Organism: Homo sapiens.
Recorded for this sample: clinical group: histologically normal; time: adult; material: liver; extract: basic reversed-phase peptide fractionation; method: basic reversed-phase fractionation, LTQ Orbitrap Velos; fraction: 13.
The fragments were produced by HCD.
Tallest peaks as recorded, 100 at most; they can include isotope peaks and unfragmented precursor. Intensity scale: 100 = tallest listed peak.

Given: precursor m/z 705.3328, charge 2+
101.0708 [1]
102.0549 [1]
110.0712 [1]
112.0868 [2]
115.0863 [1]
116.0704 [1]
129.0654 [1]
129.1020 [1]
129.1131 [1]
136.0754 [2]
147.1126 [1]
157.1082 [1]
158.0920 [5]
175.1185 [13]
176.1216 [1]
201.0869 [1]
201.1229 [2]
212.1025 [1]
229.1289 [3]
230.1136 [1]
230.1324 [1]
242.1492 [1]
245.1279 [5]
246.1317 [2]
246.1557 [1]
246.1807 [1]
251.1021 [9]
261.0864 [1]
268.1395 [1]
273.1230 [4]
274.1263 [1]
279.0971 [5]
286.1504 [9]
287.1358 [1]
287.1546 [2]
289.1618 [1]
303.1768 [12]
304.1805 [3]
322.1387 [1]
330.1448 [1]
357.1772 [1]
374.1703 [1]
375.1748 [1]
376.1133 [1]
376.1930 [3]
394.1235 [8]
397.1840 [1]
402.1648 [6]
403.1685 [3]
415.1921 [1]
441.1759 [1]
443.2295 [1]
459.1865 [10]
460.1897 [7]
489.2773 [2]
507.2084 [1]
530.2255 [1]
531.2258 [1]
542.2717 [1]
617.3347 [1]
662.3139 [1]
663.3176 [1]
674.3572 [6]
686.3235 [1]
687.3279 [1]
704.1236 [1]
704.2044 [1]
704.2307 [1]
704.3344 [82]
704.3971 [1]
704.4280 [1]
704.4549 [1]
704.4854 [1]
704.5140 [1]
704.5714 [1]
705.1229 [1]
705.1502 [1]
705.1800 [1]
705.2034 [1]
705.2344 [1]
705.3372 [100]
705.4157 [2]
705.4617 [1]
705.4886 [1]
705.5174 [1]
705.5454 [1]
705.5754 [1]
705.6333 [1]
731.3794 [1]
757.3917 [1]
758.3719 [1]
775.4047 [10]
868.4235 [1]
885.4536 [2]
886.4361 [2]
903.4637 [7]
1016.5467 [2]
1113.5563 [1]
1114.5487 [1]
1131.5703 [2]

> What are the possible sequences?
{"DYDLQTGQISNR": 0.99}

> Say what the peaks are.
101.0708 -> Q immonium | 112.0868 -> R-17 immonium | 129.1131 -> R immonium | 136.0754 -> Y immonium | 157.1082 -> y1-18 | 158.0920 -> y1-17 | 175.1185 -> y1 | 176.1216 -> y1 M+1 | 201.1229 -> int IS | 212.1025 -> int QT-18 | 230.1136 -> int QT | 242.1492 -> int LQ | 251.1021 -> a2 | 261.0864 -> b2-18 | 279.0971 -> b2 | 287.1358 -> int QTG | 289.1618 -> y2 | 357.1772 -> int DLQ | 376.1133 -> b3-18 | 376.1930 -> y3 | 394.1235 -> b3 | 415.1921 -> int QTGQ | 443.2295 -> y8-18^2+ | 489.2773 -> y4 | 507.2084 -> b4 | 617.3347 -> y5 | 674.3572 -> y6 | 705.3372 -> p^2+ | 757.3917 -> y7-18 | 758.3719 -> y7-17 | 775.4047 -> y7 | 885.4536 -> y8-18 | 886.4361 -> y8-17 | 903.4637 -> y8 | 1016.5467 -> y9 | 1113.5563 -> y10-18 | 1114.5487 -> y10-17 | 1131.5703 -> y10

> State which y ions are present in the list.
y1, y2, y3, y4, y5, y6, y7, y8, y9 and y10.